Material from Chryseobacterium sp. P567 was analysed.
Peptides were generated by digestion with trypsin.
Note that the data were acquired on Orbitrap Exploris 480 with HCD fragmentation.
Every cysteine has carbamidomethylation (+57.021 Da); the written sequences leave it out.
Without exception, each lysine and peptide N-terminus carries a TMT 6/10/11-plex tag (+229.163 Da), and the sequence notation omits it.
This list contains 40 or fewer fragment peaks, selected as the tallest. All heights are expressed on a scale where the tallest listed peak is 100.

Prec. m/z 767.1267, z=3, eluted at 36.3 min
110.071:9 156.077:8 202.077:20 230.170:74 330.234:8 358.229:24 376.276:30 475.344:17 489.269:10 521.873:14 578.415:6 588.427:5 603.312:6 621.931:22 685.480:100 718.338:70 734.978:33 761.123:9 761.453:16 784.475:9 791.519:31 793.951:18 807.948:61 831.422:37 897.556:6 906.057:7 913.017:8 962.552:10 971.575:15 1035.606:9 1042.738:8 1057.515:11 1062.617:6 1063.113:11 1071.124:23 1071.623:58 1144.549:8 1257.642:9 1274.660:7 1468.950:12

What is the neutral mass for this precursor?
Using (m/z − 1.00728) × 3, the mass is 2298.358 Da.

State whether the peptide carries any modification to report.
No, there is none to report.

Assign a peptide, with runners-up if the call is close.
QMNDLPESLKPIVK
Assignment confidence: 99%

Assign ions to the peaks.
230.17 intact tag; 330.23 a1; 358.23 b1; 376.28 y1; 475.34 y2; 489.27 b2; 521.87 y5++; 578.42 y6++; 588.43 y3; 603.31 b3; 621.93 y7++; 685.48 y4; 718.34 b4; 734.98 y9++; 761.12 precursor-H2O+++; 761.45 precursor-NH3+++; 784.48 internal PESLK; 791.52 y10++; 807.95 b10++; 831.42 b5; 906.06 y12++; 913.02 b12++; 962.55 b13++; 971.58 y13++; 1042.74 y5; 1057.52 b7; 1144.55 b8; 1257.64 b9; 1468.95 y9

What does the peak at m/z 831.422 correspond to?
m/z 831.422 is due to b5, that is, the first 5 residues (QMNDL), charge 1+.

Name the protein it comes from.
ATP synthase subunit alpha (atpA, A0A5R9PUY3, Chryseobacterium indologenes), residues 320 to 333.